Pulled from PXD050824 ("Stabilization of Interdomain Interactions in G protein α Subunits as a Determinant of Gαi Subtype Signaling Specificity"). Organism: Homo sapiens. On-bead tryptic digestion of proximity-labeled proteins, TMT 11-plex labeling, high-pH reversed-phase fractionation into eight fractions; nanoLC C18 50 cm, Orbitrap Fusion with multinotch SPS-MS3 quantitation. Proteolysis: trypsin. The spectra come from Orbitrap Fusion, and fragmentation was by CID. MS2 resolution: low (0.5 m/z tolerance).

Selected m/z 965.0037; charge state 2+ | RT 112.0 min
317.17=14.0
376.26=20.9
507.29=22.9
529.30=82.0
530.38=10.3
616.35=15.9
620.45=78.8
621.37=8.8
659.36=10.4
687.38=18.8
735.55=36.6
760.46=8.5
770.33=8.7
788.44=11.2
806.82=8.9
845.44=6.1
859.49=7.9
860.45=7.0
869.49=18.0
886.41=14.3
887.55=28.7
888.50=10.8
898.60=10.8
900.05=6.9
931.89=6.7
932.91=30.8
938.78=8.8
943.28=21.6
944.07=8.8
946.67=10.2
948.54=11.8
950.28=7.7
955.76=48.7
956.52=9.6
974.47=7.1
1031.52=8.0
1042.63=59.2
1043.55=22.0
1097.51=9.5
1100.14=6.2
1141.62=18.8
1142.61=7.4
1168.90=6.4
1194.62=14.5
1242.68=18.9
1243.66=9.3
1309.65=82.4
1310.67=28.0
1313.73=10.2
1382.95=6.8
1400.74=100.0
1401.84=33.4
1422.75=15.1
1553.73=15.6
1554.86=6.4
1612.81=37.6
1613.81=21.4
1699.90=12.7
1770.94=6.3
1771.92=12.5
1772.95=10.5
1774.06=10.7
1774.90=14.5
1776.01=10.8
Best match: (tmt)-SPDSATVSGYDIMK(tmt) [99%]
Modified residues: a TMT 6/10/11-plex tag on the N-terminus and a TMT 6/10/11-plex tag on K14
Theoretical neutral mass: 1927.9967 Da
Share of listed intensity explained: 79%
Bond coverage: 12 of 13
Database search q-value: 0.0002
Annotation: 376.26 [y1], 507.29 [y2], 620.45 [y3], 735.55 [y4], 898.60 [y5], 1042.63 [y7], 1141.62 [y8], 1242.68 [y9], 1313.73 [y10], 1400.74 [y11], 1612.81 [y13], 317.17 [b1], 529.30 [b3], 616.35 [b4], 687.38 [b5], 788.44 [b6], 887.55 [b7], 974.47 [b8], 1031.52 [b9], 1194.62 [b10], 1309.65 [b11], 1422.75 [b12], 1553.73 [b13], 1382.95 [y11-H2O], 770.33 [b6-H2O], 869.49 [b7-H2O], 659.36 [a5], 760.46 [a6], 859.49 [a7], 955.76 [precursor-H2O²⁺], 530.38 [b3+i], 621.37 [y3+i], 888.50 [b7+i], 1043.55 [y7+i], 1142.61 [y8+i], 1243.66 [y9+i], 1310.67 [b11+i], 1401.84 [y11+i], 1554.86 [b13+i], 1613.81 [y13+i]